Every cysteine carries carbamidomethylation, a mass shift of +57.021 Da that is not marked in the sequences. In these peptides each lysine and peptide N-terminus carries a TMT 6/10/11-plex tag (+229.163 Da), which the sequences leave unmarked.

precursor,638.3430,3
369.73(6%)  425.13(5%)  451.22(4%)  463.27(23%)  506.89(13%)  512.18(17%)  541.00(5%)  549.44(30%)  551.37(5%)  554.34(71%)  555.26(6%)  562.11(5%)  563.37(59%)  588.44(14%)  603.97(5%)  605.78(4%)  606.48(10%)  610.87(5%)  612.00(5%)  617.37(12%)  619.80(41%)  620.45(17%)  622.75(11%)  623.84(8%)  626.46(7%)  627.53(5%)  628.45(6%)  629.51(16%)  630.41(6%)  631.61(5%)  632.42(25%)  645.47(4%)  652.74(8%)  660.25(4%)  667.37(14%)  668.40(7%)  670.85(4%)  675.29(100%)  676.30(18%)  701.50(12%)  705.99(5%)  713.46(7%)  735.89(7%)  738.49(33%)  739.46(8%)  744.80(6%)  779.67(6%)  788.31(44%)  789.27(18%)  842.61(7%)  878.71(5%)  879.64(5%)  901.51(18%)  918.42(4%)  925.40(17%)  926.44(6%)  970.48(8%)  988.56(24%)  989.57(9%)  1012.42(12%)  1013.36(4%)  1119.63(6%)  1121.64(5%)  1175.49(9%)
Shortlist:
#1 PLNIAYSHIYSSYR [99%]
Elemental formula: C86[13C]4H134N21[15N]O24
Precursor mass error: +1.3 ppm
Share of listed intensity explained: 72%
Bonds covered: 9 of 13
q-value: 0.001
Source protein: Cytoplasmic FMR1-interacting protein 2 (CYFIP2, Q96F07)
Position in protein: 917-930
Species: Homo sapiens
Observed mass: 1912.007 Da
Stretches of unproven order: P1-N3, S12-R14
Assigned peaks: y3 (425.13), y7 2+ (463.27), y8 2+ (506.89), y4 (512.18), b3 (554.34), b3 13C (555.26), b8 2+ (563.37), y9 2+ (588.44), b9-H2O 2+ (610.87), b9 2+ (619.80), precursor-H2O 3+ (632.42), b4 (667.37), b4 13C (668.40), y5 (675.29), y5 13C (676.30), b10 2+ (701.50), b5 (738.49), b5 13C (739.46), b11 2+ (744.80), y6 (788.31), y6 13C (789.27), b6 (901.51), y7 (925.40), y7 13C (926.44), b7-H2O (970.48), b7 (988.56), b7 13C (989.57), y8 (1012.42), y8 13C (1013.36), y9 (1175.49)

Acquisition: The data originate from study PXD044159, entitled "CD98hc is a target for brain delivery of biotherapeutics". Sample organism: Homo sapiens. The protease here was trypsin. MS2 spectra: CID, acquired on Orbitrap Fusion. The fragment scans are low resolution (about ±0.5 m/z).